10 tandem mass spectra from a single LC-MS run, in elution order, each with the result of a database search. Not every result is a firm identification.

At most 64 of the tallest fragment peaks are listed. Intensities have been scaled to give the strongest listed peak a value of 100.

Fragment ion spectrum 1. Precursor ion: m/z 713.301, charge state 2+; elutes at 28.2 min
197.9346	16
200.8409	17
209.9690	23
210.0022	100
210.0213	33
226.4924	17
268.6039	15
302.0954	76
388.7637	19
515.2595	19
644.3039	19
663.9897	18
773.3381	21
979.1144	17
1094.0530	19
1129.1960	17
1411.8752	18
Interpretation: ASSNEYEEGPGER picked at isotope +1
Posterior probability: 0.90
What each peak is: y5+ (515.2595) | y6+ (644.3039) | y7+ (773.3381)

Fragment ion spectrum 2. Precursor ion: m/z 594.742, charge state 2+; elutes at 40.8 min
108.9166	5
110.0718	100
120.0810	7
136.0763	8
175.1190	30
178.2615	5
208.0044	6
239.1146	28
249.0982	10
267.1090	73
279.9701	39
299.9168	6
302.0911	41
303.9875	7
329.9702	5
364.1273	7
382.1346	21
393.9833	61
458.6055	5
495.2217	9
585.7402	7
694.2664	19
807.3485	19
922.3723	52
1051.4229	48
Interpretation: HEDM(ox)C(cam)VEPR
Posterior probability: 0.98
What each peak is: immonium H (110.0718) | y1+ (175.1190) | a2+ (239.1146) | b2-H2O+ (249.0982) | b2+ (267.1090) | b3-H2O+ (364.1273) | b3+ (382.1346) | p-H2O++ (585.7402) | y6+ (807.3485) | y7+ (922.3723) | y8+ (1051.4229)

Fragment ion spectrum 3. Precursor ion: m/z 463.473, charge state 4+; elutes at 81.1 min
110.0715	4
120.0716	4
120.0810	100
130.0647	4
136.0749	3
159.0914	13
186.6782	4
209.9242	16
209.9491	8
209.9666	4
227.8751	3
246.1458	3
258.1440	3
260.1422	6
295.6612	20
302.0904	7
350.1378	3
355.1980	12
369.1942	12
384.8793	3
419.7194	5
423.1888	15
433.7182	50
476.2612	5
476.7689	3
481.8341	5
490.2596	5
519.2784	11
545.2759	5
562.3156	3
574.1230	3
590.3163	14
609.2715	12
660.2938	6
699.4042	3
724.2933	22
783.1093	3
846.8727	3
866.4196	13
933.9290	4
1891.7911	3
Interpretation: RPQHAFEIFDWM(ox)EK picked at isotope +1
Posterior probability: 0.98
What each peak is: immonium H (110.0715) | immonium F (120.0810) | immonium W (159.0914) | y2-H2O+ (258.1440) | b4++ (260.1422) | b5++ (295.6612) | b6++ (369.1942) | y3+ (423.1888) | b7++ (433.7182) | b8++ (490.2596) | b4+ (519.2784) | b5+ (590.3163) | y4+ (609.2715) | y5-CH4SO+ (660.2938) | y5+ (724.2933) | b7+ (866.4196)

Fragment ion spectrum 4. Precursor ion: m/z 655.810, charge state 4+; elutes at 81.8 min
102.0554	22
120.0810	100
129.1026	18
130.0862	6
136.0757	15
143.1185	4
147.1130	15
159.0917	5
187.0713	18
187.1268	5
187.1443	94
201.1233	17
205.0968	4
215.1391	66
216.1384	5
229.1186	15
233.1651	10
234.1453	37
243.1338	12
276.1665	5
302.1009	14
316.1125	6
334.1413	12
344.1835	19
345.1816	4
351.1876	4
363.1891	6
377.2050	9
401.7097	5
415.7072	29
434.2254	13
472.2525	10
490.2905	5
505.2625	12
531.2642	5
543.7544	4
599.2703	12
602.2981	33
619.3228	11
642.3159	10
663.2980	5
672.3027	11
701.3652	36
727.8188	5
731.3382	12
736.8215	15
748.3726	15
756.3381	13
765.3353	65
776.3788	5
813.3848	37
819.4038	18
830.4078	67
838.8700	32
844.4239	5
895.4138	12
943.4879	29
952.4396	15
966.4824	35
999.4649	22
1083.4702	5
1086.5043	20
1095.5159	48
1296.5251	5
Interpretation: C(cam)KEIAVELFGEEQSWGNHAAESK picked at isotope +1
Posterior probability: 0.99
What each peak is: immonium E (102.0554) | immonium F (120.0810) | y1-H2O+ (129.1026) | y1-NH3+ (130.0862) | y1+ (147.1130) | immonium W (159.0917) | internal GE (187.0713) | internal VE-CO (201.1233) | internal FG (205.0968) | internal EI-CO (215.1391) | y2-H2O+ (216.1384) | internal VE (229.1186) | y2+ (234.1453) | internal EI (243.1338) | internal GEE (316.1125) | internal FGE (334.1413) | y3-H2O+ (345.1816) | b6++ (351.1876) | y3+ (363.1891) | b7++ (415.7072) | y4+ (434.2254) | b8++ (472.2525) | y5+ (505.2625) | b4+ (531.2642) | y10++ (543.7544) | y11-NH3++ (599.2703) | b5+ (602.2981) | y6+ (642.3159) | y12-H2O++ (663.2980) | y12++ (672.3027) | b6+ (701.3652) | y13-H2O++ (727.8188) | y13++ (736.8215) | y14-H2O++ (756.3381) | y14++ (765.3353) | y8+ (813.3848) | b7+ (830.4078) | y15++ (838.8700) | y16++ (895.4138) | b8+ (943.4879) | y9+ (999.4649) | y10+ (1086.5043)

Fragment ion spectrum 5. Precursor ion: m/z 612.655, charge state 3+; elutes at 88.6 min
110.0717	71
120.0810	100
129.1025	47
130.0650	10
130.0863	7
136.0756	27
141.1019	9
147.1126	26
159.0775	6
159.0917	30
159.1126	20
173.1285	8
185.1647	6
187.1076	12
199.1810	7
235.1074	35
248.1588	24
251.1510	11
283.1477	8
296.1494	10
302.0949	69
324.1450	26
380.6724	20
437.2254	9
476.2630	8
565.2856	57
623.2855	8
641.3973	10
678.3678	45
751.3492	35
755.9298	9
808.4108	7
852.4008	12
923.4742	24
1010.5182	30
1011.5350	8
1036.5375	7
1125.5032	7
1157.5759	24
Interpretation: HWIQIFSGFDKVETK picked at isotope +1
Posterior probability: 0.99
What each peak is: immonium H (110.0717) | immonium F (120.0810) | y1-H2O+ (129.1025) | y1-NH3+ (130.0863) | y1+ (147.1126) | immonium W (159.0917) | internal FS (235.1074) | y2+ (248.1588) | b4++ (283.1477) | a2+ (296.1494) | b2+ (324.1450) | b3+ (437.2254) | y4+ (476.2630) | b4+ (565.2856) | b5+ (678.3678) | b6-NH3+ (808.4108) | y8+ (923.4742) | y9+ (1010.5182) | y10+ (1157.5759)

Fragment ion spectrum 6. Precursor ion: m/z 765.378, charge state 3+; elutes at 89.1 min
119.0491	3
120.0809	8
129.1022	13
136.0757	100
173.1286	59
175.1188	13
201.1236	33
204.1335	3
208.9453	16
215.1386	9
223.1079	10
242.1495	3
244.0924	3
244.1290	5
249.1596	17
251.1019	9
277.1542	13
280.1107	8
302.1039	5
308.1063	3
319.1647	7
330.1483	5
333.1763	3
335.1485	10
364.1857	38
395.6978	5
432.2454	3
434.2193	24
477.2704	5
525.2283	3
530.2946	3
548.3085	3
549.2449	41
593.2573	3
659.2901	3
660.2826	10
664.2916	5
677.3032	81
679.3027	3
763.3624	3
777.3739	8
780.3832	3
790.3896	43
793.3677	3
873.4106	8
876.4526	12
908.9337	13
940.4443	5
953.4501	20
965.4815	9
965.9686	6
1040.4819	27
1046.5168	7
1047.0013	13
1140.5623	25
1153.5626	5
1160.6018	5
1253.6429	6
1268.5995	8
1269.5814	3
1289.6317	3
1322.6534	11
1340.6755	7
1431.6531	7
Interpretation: SLYLAADKYDISYLQDVC(cam)R picked at isotope +1
Posterior probability: 0.99
What each peak is: immonium Y (136.0757) | a2+ (173.1286) | y1+ (175.1188) | b2+ (201.1236) | internal SY-CO (223.1079) | internal LQ (242.1495) | internal QD (244.0924) | internal DK (244.1290) | internal LY-CO (249.1596) | internal SY (251.1019) | internal LY (277.1542) | y5-H2O++ (330.1483) | y2+ (335.1485) | b3+ (364.1857) | y6++ (395.6978) | y3+ (434.2193) | b4+ (477.2704) | b5-H2O+ (530.2946) | b5+ (548.3085) | y4+ (549.2449) | y5-H2O+ (659.2901) | y5-NH3+ (660.2826) | y5+ (677.3032) | y12++ (780.3832) | y6+ (790.3896) | y14++ (873.4106) | y15++ (908.9337) | y7+ (953.4501) | y16++ (965.4815) | y8+ (1040.4819) | y17++ (1047.0013) | b10+ (1140.5623) | y9+ (1153.5626) | b11+ (1253.6429) | y10+ (1268.5995) | b12-H2O+ (1322.6534) | b12+ (1340.6755) | y11+ (1431.6531)

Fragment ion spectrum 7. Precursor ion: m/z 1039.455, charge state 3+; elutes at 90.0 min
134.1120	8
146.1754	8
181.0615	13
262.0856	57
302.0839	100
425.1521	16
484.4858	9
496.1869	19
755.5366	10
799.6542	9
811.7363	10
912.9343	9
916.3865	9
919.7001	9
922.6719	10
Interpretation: NM(ox)YAFSTTTYTGFQC(cam)TIDEETSEKFK picked at isotope +1
Posterior probability: 0.55
What each peak is: b2+ (262.0856) | b3+ (425.1521) | b4+ (496.1869)

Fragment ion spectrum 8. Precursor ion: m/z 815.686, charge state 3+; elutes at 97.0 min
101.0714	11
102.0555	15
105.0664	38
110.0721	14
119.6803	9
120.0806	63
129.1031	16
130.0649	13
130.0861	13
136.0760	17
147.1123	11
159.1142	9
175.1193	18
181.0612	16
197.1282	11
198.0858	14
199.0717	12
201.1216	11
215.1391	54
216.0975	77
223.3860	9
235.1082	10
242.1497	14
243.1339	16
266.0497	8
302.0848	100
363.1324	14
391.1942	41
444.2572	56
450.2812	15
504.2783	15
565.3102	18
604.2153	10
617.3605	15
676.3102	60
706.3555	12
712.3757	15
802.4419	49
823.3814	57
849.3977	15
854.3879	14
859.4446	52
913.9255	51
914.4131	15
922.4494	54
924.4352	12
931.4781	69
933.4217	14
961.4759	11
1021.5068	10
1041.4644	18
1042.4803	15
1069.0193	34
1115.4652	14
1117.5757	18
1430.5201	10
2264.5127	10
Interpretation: SQM(ox)TDSASSGDMEEIFFDFRK picked at isotope +1
Posterior probability: 0.90
What each peak is: immonium Q (101.0714) | immonium E (102.0555) | immonium F (120.0806) | y1-H2O+ (129.1031) | y1-NH3+ (130.0861) | y1+ (147.1123) | b2-H2O+ (198.0858) | b2-NH3+ (199.0717) | b2+ (216.0975) | b3+ (363.1324) | y3+ (450.2812) | y4+ (565.3102) | y5+ (712.3757) | y14++ (854.3879) | y6+ (859.4446) | y16++ (933.4217) | y18++ (1041.4644)

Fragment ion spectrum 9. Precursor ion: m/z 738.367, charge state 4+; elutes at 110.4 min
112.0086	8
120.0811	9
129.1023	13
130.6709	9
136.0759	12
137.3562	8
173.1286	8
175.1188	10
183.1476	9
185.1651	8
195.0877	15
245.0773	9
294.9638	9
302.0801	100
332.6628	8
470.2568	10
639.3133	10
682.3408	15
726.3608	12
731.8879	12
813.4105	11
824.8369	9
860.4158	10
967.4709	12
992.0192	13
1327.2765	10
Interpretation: HC(cam)ALSLVGEPIM(ox)YPEINALVDELHGR picked at isotope +1
Posterior probability: 0.60
What each peak is: immonium Y (136.0759) | y1+ (175.1188) | b6-H2O++ (332.6628) | b6+ (682.3408) | y6+ (726.3608) | y13++ (731.8879) | y14++ (813.4105) | b9+ (967.4709) | y17++ (992.0192)

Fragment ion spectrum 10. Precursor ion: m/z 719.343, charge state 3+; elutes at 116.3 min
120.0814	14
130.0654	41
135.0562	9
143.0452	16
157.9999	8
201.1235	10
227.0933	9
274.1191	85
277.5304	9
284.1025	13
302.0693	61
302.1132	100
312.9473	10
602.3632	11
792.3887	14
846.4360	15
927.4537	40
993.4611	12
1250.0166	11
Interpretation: DWTGLNFQSIM(ox)DEADKIR picked at isotope +1
Posterior probability: 0.60
What each peak is: immonium F (120.0814) | internal SI (201.1235) | a2+ (274.1191) | b2-H2O+ (284.1025) | b2+ (302.1132) | y5+ (602.3632) | y7+ (846.4360) | y16++ (927.4537) | y8+ (993.4611)

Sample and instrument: The sample comes from Arabidopsis thaliana. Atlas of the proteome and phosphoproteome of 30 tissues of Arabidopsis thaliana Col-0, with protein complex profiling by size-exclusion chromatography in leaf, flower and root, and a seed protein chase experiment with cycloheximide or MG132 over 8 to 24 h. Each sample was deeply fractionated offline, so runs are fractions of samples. Recorded for this sample: strain: Columbia-0; genotype: wild type. Protein digestion was performed with trypsin. Peptides were fragmented with HCD and the spectra were recorded on Q Exactive HF.